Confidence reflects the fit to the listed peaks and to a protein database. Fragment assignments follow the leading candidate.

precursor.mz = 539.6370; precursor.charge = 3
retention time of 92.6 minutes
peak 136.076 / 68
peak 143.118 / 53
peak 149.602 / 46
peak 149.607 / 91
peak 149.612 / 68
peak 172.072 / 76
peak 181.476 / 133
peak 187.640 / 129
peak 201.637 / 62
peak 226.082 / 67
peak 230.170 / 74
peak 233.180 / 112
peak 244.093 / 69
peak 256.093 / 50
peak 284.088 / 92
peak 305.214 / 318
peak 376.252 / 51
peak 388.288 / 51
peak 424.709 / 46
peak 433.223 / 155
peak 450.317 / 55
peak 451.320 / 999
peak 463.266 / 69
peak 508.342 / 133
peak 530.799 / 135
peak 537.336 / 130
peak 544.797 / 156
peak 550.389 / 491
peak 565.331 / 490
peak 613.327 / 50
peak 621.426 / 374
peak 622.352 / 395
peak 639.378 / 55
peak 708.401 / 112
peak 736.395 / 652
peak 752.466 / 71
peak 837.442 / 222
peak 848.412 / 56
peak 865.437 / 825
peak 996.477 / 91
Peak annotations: 451.320: y1 +K[TMTpro], 550.389: y2 +V, 621.426: y3 +A, 752.466: y4 +M, 565.331: b2 +[TMTpro]-PY, 622.352: b3 +G, 736.395: b4 +N, 865.437: b5 +E, 996.477: b6 +M, 848.412: b5-NH3, 537.336: a2, 708.401: a4, 837.442: a5, 172.072: internal GN, 226.082: internal NE-H2O, 244.093: internal NE, 136.076: imm Y, 305.214: cleaved tag
Sequence: [TMTpro]-PYGNEMAVK[TMTpro] (confidence 99%)
PTMs: a TMTpro tag on the N-terminus and a TMTpro tag on K9; Calculated monoisotopic mass: 1615.8889 Da; Backbone bonds with an ion: 7 of 8; Protein: Adenylosuccinate lyase (Adsl, P54822)

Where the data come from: The study covers Homo sapiens and Mus musculus. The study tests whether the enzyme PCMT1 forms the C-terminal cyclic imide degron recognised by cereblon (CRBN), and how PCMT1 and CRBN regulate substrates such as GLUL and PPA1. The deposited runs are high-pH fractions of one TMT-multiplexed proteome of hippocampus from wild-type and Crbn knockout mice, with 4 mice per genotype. Cleavage enzyme: trypsin. MS instrument: Orbitrap Eclipse | fragmentation: HCD.